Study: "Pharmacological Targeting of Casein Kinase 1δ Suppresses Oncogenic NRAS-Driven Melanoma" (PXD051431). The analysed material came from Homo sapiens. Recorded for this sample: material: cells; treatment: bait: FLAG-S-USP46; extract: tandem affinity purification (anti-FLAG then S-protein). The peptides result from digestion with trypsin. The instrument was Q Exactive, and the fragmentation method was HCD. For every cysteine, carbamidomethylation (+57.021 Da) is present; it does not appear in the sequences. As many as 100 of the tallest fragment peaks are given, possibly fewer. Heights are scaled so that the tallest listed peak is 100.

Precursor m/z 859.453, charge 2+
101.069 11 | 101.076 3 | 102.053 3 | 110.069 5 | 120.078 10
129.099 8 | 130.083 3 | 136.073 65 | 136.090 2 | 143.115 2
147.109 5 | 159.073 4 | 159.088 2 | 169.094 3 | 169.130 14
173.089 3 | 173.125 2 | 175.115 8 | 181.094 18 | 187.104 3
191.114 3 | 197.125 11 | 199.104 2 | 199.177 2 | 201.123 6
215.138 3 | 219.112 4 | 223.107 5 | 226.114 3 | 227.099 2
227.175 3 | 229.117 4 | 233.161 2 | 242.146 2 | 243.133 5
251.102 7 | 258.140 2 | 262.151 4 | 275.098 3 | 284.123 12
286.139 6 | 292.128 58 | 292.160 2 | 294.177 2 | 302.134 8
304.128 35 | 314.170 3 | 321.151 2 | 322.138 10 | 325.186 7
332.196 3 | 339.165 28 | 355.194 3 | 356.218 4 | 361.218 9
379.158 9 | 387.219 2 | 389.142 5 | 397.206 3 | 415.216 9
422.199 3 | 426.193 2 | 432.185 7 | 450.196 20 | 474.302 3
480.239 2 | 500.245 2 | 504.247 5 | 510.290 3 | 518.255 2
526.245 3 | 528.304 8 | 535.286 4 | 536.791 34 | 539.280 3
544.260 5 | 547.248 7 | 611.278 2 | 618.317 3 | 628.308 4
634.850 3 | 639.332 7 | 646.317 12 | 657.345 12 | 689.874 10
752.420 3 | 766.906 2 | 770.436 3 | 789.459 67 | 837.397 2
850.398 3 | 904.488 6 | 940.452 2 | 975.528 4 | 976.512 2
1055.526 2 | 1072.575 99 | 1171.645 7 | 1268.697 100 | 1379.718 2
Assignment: ASYQPVPADPFAIVSR - 99%
Matched intensity: 60%; Bonds covered: 11 of 15; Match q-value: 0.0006; From protein: Angiomotin (AMOT, Q4VCS5); Protein's organism: Homo sapiens; Observed mass: 1716.891 Da; Peptide ends: one end was not made by the enzyme; Residues whose order the peaks leave open: A1-Y3, P10-A12
Fragment assignments: 120.078 -> immonium F, 175.115 -> y1, 219.112 -> int. FA, 223.107 -> int. SY-28, 251.102 -> int. SY, 262.151 -> y2, 284.123 -> int. PAD, 292.128 -> int. YQ, 304.128 -> b3-18, 322.138 -> b3, 325.186 -> int. QPV, 332.196 -> int. FAI, 361.218 -> y3, 379.158 -> int. SYQ, 422.199 -> a4, 432.185 -> b4-18, 450.196 -> b4, 474.302 -> y4, 536.791 -> y10^2, 547.248 -> b5, 628.308 -> b6-18, 634.850 -> y12^2, 646.317 -> b6, 689.874 -> y13-18^2, 789.459 -> y7, 904.488 -> y8, 975.528 -> y9, 1072.575 -> y10, 1171.645 -> y11, 1268.697 -> y12, 1379.718 -> y13-17